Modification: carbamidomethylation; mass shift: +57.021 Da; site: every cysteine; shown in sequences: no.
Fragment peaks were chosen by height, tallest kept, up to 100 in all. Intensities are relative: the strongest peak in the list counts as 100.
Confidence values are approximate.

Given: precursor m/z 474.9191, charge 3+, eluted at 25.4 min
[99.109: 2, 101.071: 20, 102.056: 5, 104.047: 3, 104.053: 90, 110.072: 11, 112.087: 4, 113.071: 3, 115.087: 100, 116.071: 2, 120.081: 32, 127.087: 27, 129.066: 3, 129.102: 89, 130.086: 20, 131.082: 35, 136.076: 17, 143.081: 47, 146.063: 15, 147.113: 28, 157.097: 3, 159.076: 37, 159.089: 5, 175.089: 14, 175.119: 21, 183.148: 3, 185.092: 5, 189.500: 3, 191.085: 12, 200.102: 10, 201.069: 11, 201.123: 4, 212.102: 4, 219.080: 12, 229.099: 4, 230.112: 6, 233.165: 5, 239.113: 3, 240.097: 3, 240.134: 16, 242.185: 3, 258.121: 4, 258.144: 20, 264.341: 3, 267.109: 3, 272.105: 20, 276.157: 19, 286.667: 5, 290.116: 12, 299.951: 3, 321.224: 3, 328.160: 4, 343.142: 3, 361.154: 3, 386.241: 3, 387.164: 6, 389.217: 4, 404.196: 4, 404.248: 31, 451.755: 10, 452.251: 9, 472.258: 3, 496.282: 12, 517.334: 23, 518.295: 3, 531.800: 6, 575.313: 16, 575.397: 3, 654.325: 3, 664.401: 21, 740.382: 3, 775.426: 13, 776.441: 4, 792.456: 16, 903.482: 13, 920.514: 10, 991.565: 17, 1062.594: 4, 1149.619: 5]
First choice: AAMSAAQQFIKEK
Match probability: 99%
Other possibilities: none found
Monoisotopic mass: 1421.7337 Da | Error: +1.3 ppm | Matched intensity: 80% | Bond coverage: 11 of 12 | Measured neutral mass: 1421.735 Da | Order not shown by the fragments: none
Peak annotations: 101.071 (imm Q), 102.056 (imm E), 104.053 (imm M), 115.087 (a2+), 120.081 (imm F), 129.102 (y1-H2O+), 130.086 (y1-NH3+), 131.082 (int. SA-CO), 143.081 (b2+), 147.113 (y1+), 159.076 (int. SA), 191.085 (int. MS-CO), 200.102 (int. AQ), 201.069 (int. MS-H2O), 212.102 (int. SAA-H2O), 219.080 (int. MS), 230.112 (int. SAA), 242.185 (int. IK), 258.144 (y2-H2O+), 272.105 (int. AMS-H2O), 276.157 (y2+), 290.116 (int. AMS), 328.160 (int. AQQ), 343.142 (b4-H2O+), 361.154 (b4+), 386.241 (y3-H2O+), 389.217 (int. QFI), 404.248 (y3+), 451.755 (y7-H2O++), 452.251 (y7-NH3++), 496.282 (y8++), 517.334 (y4+), 518.295 (int. FIKE), 531.800 (y9++), 575.313 (y10++), 664.401 (y5+), 775.426 (y6-NH3+), 792.456 (y6+), 903.482 (y7-NH3+), 920.514 (y7+), 991.565 (y8+), 1062.594 (y9+), 1149.619 (y10+)

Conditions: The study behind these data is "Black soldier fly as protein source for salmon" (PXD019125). Organism: Salmo salar. The sample: material: skin mucus; time: 7 weeks of feeding. The protein sample was treated with trypsin for digestion. Spectra from Q Exactive, fragmentation method HCD.